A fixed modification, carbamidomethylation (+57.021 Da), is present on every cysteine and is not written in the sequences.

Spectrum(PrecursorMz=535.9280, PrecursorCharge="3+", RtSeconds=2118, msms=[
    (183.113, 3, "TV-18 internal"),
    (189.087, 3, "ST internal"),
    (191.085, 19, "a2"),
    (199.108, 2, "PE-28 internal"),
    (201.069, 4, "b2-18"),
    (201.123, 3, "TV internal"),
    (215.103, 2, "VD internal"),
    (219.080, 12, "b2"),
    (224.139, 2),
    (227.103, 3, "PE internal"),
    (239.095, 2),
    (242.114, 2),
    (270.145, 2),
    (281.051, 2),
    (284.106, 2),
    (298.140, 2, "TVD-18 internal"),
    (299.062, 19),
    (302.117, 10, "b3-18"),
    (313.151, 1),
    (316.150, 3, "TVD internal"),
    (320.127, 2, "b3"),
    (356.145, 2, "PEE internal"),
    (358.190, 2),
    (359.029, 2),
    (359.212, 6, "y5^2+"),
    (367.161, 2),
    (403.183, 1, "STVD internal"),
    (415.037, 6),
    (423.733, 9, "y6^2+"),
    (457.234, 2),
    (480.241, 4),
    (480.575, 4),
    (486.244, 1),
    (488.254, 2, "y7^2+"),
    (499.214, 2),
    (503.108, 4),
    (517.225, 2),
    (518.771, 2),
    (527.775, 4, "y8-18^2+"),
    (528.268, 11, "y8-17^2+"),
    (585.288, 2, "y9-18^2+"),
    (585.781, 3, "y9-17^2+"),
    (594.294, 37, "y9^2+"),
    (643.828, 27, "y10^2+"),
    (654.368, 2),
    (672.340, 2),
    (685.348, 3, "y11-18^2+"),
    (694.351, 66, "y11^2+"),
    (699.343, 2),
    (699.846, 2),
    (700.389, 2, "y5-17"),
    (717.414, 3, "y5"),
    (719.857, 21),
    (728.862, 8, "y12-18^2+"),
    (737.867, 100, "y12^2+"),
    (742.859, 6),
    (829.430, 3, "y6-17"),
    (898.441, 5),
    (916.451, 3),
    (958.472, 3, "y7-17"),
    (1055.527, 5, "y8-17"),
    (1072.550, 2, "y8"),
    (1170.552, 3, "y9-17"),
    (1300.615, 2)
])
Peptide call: MSTVDPEESWLRR
Match confidence: very high, 99%
Other contenders: -
Modified residues: none
Theoretical neutral mass: 1604.7617 Da
Explained intensity: 77%
Bonds covered: 8 of 12
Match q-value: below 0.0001
Precursor neutral mass: 1604.762 Da

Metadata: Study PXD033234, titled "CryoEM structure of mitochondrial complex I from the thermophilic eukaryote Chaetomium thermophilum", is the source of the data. The sample analysed here came from Thermochaetoides thermophila. The sample: material: purified mitochondrial complex I. The protease here was trypsin. Spectra from Orbitrap Fusion Lumos, fragmentation method HCD.